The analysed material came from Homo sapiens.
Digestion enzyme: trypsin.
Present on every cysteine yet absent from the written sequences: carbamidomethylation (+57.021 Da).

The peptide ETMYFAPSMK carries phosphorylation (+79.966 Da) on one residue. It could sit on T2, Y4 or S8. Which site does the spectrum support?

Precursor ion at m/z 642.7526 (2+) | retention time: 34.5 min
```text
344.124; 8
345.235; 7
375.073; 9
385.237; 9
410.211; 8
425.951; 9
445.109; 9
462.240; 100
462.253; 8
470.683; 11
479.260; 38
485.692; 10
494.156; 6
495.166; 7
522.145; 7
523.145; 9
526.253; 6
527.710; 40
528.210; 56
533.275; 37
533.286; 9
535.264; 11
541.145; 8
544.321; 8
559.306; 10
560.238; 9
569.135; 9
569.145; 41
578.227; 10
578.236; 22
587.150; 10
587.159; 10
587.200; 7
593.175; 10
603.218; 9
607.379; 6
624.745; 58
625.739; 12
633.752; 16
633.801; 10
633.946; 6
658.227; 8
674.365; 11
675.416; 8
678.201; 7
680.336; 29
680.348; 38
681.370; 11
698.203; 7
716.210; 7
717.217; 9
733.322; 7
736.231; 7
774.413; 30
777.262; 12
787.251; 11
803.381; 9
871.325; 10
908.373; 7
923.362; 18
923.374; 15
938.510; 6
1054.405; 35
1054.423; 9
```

Supporting ion data: y8++ at 527.710, y7 at 923.374 and y8 at 1054.405. Fit: Y4, not T2. A fit to y4 at 462.240, y5 at 533.275 and y6 at 680.348 is obtained with Y4 and not with S8. Y4 is the site: ETMY[+79.9663]FAPSMK.

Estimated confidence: near certain
Assigned peaks: 344.124 (b3-H2O) | 462.240 (y4) | 522.145 (internal MY[+79.9663]F) | 527.710 (y8++) | 533.275 (y5) | 578.236 (y9++) | 587.159 (b4-H2O) | 633.752 (precursor-H2O++) | 680.348 (y6) | 923.374 (y7) | 1054.405 (y8)